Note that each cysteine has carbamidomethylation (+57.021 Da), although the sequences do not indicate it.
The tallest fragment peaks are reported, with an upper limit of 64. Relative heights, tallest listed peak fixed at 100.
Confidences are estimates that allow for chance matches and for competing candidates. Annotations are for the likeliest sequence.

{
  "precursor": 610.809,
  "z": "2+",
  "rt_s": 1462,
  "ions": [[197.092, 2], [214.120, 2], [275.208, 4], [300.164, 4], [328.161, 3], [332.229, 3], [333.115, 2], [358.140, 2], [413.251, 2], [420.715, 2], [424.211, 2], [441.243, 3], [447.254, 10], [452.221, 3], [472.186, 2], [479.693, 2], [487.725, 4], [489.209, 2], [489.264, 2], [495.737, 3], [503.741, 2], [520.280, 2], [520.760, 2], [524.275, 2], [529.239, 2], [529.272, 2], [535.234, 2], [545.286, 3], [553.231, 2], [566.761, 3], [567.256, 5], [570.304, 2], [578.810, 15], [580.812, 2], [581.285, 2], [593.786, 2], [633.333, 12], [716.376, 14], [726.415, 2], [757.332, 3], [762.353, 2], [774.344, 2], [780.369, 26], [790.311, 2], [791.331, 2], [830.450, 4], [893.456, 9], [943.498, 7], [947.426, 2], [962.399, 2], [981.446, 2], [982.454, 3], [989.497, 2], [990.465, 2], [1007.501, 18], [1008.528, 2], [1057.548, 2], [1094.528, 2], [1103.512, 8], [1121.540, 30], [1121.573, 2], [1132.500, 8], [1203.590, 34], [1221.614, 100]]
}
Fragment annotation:
y2 +KK 275.21
y3 +G 332.23
y4 +D 447.25
y5 +W 633.33
y6 +M(+15.99) 780.37
y7 +L 893.46
y8 +N 1007.50
y9 +N 1121.54
b2 +VN 214.12
b3 +N 328.16
b4 +L 441.24
y6-CH4SO 716.38
y6-H2O 762.35
y8-CH4SO 943.50
y8-H2O 989.50
y8-NH3 990.47
y8-NH3^2+ 495.74
y9-CH4SO 1057.55
y9-H2O 1103.51
b2-NH3 197.09
b6-NH3 757.33
b9-NH3^2+ 529.24
a3 300.16
a4 413.25
prec-CH4SO^2+ 578.81
internal-NNLM(+15.99) 489.21
Assignment: VNNLM(+15.99)WDGKK [0.99]
Formula: C53H85N15O16S
Backbone bonds with an ion: 8 of 9
From protein: Small ribosomal subunit protein uS7 (rpsG, A5FMY4)
Residues: 26-35
Peptide ends: one end was not made by the enzyme

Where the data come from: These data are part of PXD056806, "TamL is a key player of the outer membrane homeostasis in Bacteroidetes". This sample is of Flavobacterium johnsoniae origin. Conditions of this sample: medium: CYE medium. Proteins were proteolysed with trypsin. The spectra were recorded on timsTOF Pro.